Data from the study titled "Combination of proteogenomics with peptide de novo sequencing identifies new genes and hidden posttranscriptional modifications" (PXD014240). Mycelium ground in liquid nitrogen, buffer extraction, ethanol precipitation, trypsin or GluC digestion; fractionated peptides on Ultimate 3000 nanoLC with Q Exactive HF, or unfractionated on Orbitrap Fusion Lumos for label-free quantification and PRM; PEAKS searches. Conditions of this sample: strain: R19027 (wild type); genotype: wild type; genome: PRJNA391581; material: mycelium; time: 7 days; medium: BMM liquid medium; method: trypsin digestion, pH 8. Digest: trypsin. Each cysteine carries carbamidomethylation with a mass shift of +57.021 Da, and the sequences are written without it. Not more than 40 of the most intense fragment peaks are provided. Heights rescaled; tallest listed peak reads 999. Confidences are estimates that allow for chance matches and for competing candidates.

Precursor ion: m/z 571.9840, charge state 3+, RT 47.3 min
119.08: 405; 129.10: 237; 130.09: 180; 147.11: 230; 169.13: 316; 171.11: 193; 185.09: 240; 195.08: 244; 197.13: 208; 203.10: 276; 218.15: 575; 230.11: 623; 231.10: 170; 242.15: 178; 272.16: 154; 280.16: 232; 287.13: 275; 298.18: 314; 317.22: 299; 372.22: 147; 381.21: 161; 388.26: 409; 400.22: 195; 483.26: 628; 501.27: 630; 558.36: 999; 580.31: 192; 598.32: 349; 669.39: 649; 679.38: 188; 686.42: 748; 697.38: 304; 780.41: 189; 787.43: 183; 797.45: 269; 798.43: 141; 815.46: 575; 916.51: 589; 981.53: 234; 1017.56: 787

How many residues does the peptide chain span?
17 residues in total.

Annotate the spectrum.
147.11 y1; 218.15 y2; 317.22 y3; 388.26 y4; 558.36 y6; 686.42 y7; 815.46 y8; 916.51 y9; 1017.56 y10; 230.11 b2; 287.13 b3; 400.22 b4; 501.27 b5; 598.32 b6; 697.38 b7; 798.43 b8; 129.10 y1-18; 130.09 y1-17; 669.39 y7-17; 797.45 y8-18; 483.26 b5-18; 580.31 b6-18; 679.38 b7-18; 372.22 a4; 169.13 int. PV-28; 171.11 int. GL; 185.09 int. TT-18; 197.13 int. PV; 203.10 int. TT; 231.10 int. TE; 242.15 int. GLA; 272.16 int. GLT; 280.16 int. TPV-18; 298.18 int. TPV

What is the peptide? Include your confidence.
TQGLTPVTTEQGLAVAK
Estimated probability: 99%

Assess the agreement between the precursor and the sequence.
Computed m/z 571.9842, giving -0.4 ppm error.

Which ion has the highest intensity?
The ion y6 accounts for m/z 558.36: the last 6 residues (GLAVAK), charge 1+.